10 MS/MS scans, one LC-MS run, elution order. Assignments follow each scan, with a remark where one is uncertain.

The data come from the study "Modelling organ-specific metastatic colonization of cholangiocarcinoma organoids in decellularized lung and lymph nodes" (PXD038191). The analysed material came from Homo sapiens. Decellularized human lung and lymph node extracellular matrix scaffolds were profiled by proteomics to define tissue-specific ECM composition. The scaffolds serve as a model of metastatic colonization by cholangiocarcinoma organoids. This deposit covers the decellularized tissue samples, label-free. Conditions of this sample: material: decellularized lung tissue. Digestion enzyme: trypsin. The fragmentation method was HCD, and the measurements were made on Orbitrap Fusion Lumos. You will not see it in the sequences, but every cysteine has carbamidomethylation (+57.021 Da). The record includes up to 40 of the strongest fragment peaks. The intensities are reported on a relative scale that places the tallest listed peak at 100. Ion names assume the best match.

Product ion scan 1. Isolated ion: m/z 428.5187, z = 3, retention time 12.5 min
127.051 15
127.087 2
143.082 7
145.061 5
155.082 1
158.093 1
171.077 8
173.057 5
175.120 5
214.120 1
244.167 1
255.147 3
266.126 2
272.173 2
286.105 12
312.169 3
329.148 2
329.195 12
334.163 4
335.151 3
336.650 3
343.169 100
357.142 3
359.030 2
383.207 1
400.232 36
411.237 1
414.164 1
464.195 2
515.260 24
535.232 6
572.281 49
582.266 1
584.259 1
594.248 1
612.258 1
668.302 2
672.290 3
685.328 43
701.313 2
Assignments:
y1: 175.120
y2: 335.151
y3: 464.195
y4: 535.232
y5: 672.290
y5 2+: 336.650
b2: 266.126
b5: 612.258
y1-NH3: 158.093
b5-H2O: 594.248
Likeliest peptide: HQCSVHAECR
Confidence in the match: 90%
Alternative assignments: none close
Error: +3.7 ppm | From protein: Nidogen-1 (NID1, P14543) | Precursor neutral mass: 1282.534 Da

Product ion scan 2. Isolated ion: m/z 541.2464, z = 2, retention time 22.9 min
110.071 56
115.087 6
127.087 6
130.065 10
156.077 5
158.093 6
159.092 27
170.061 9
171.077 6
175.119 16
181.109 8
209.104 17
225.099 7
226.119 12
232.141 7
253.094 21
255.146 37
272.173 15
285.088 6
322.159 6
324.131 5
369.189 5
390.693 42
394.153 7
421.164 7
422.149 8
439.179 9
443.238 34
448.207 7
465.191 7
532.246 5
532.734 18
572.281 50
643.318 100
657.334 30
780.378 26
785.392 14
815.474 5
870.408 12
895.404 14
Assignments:
y1: 175.119
y2: 272.173
y4: 443.238
y5: 572.281
y6: 643.318
y6 2+: 322.159
y7: 780.378
y7 2+: 390.693
y8: 895.404
y8 2+: 448.207
y1-NH3: 158.093
y2-NH3: 255.146
y3-NH3: 369.189
b3-H2O: 421.164
prec-H2O 2+: 532.246
prec-NH3 2+: 532.734
int. HA-CO: 181.109
int. HA: 209.104
int. DH-CO: 225.099
int. DH: 253.094
int. DHA: 324.131
imm(H): 110.071
imm(W): 159.092
Likeliest peptide: WDHAEGNPR
Confidence in the match: 99%
Alternative assignments: none close
Error: +4.2 ppm | From protein: Collagen alpha-1(XII) chain (COL12A1, Q99715) | Precursor neutral mass: 1080.478 Da

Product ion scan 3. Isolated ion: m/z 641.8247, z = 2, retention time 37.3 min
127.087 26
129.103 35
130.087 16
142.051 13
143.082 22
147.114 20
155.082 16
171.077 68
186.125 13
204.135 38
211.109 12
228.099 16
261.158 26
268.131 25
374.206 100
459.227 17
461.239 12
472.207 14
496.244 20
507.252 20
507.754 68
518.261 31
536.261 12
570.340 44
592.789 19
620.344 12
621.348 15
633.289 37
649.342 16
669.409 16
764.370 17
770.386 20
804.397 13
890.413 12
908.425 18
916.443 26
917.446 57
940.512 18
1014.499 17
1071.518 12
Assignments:
y7: 770.386
b8-H2O: 649.342
Likeliest peptide: AEAAGLGPSPEQR
Confidence in the match: 60%
Alternative assignments: other [40%]
Precursor neutral mass: 1281.635 Da

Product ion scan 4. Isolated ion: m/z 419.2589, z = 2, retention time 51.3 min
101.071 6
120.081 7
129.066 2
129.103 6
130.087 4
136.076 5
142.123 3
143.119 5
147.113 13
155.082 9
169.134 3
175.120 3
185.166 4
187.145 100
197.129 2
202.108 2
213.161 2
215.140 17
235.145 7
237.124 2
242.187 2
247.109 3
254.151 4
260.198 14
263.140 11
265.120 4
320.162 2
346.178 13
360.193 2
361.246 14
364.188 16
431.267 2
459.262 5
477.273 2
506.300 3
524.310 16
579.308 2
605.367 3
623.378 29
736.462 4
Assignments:
y1: 147.113
y2: 260.198
y3: 361.246
y5: 623.378
y6: 736.462
b2: 215.140
b4: 477.273
y1-H2O: 129.103
y1-NH3: 130.087
y2-H2O: 242.187
y5-H2O: 605.367
b2-H2O: 197.129
b3-H2O: 360.193
b4-H2O: 459.262
a2: 187.145
int. YV-CO: 235.145
int. YV: 263.140
int. YVT-H2O: 346.178
int. YVT: 364.188
imm(Y): 136.076
Likeliest peptide: TIYVTLK
Confidence in the match: 95%
Alternative assignments: none close
Error: +3.0 ppm | From protein: Serine protease FAM111A (FAM111A, Q96PZ2) | Precursor neutral mass: 836.503 Da

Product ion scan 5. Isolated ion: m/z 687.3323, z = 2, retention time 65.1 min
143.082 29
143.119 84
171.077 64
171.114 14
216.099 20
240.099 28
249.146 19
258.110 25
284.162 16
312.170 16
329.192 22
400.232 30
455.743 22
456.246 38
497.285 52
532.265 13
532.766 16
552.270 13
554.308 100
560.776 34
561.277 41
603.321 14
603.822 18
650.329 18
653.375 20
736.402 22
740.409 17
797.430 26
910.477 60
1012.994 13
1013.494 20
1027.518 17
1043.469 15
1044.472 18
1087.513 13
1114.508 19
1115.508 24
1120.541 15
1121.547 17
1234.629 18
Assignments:
y8: 736.402
y10: 1027.518
b3: 216.099
Likeliest peptide: SAGMYQGLAFGGSK
Confidence in the match: 60%
Alternative assignments: other [40%]
Precursor neutral mass: 1372.650 Da

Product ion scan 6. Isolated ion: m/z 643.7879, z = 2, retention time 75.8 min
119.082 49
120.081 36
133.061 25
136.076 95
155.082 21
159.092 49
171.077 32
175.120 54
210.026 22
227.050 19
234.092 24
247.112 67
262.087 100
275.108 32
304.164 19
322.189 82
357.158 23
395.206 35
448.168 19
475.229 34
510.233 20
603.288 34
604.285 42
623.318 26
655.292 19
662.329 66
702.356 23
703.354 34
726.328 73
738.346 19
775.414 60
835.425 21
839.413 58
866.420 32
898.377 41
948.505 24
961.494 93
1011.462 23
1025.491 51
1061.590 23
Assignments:
y1: 175.120
y2: 322.189
y5: 655.292
y6: 726.328
y7: 839.413
y8: 1025.491
b2: 262.087
b3: 448.168
y6-CH4SO: 662.329
y7-CH4SO: 775.414
y8-CH4SO: 961.494
a2: 234.092
imm(F): 120.081
imm(W): 159.092
Likeliest peptide: TCWLAM(ox)ADFR
Confidence in the match: 99%
Alternative assignments: none close
Error: +2.2 ppm | From protein: Protein Wnt-2 (WNT2, P09544) | Precursor neutral mass: 1285.561 Da

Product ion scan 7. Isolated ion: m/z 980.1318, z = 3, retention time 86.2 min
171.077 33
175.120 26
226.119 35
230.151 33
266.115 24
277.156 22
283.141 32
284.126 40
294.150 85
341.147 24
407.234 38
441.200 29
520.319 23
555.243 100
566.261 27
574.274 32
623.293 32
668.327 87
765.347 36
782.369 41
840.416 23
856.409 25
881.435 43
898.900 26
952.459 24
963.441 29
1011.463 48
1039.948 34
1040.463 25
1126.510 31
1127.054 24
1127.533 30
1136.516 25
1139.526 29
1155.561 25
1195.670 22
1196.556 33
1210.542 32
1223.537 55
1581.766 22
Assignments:
y2: 294.150
y3: 407.234
y4: 520.319
b3: 284.126
b4: 341.147
b6: 566.261
b11: 1011.463
b12: 1139.526
b13: 1196.556
y2-CH4SO: 230.151
b3-H2O: 266.115
b10-H2O: 856.409
int. GPQ: 283.141
int. PPGHQG: 574.274
Likeliest peptide: GPEGPQGPPGHQGPPGPDECEILDIIM(ox)K
Confidence in the match: 90%
Alternative assignments: none close
Error: +3.4 ppm | From protein: Collagen alpha-1(VI) chain (COL6A1, P12109) | Precursor neutral mass: 2937.374 Da

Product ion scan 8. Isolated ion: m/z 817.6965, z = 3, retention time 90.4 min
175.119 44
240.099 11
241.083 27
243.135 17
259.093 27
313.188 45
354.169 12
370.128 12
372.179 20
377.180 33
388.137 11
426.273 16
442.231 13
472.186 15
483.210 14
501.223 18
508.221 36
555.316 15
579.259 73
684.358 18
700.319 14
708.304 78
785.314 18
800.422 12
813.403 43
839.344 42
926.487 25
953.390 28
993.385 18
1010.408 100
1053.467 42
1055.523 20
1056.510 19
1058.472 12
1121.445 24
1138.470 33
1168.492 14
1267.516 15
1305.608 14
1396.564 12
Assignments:
y1: 175.119
y3: 377.180
y4: 508.221
y5: 579.259
y6: 708.304
y7: 839.344
y8: 953.390
y9: 1010.408
y10: 1138.470
y11: 1267.516
y12: 1396.564
b3: 313.188
b4: 426.273
b5: 555.316
b6: 684.358
b7: 813.403
b8: 926.487
b9: 1055.523
y9-NH3: 993.385
y10-NH3: 1121.445
int. EE-H2O: 241.083
int. LE: 243.135
int. EE: 259.093
int. LEE-H2O: 354.169
int. EEE-H2O: 370.128
int. LEE: 372.179
int. EEE: 388.137
int. AQLE: 442.231
int. LEEE: 501.223
Likeliest peptide: IAQLEEELEEEQGNMEAMSDR
Confidence in the match: 99%
Alternative assignments: none close
Error: +4.1 ppm | From protein: Myosin-11 (MYH11, P35749) | Precursor neutral mass: 2450.068 Da

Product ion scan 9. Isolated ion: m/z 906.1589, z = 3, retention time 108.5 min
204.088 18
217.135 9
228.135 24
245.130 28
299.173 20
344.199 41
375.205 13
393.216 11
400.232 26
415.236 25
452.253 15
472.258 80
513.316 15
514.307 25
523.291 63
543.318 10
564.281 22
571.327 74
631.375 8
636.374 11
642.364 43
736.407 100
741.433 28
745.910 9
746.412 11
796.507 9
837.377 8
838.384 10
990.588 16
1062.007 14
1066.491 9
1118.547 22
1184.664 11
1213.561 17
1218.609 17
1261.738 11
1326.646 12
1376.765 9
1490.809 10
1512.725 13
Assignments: none
Likeliest peptide: no reliable match
Precursor neutral mass: 2715.455 Da

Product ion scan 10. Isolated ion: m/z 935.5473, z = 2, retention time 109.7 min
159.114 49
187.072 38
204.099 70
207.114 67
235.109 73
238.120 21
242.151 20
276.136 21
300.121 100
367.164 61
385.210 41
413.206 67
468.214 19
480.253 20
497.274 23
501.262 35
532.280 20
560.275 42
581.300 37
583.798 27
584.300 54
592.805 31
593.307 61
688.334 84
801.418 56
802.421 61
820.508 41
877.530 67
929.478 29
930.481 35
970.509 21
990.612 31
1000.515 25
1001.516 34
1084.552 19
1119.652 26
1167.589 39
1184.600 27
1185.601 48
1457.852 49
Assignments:
y8: 820.508
y9: 877.530
y10: 990.612
y11: 1119.652
y14: 1457.852
Likeliest peptide: GLLEPLQELGPPALVAPR
Confidence in the match: 90%
Alternative assignments: none close
Error: +4.1 ppm | From protein: Leucine-rich repeat LGI family member 4 (LGI4, Q8N135) | Precursor neutral mass: 1869.080 Da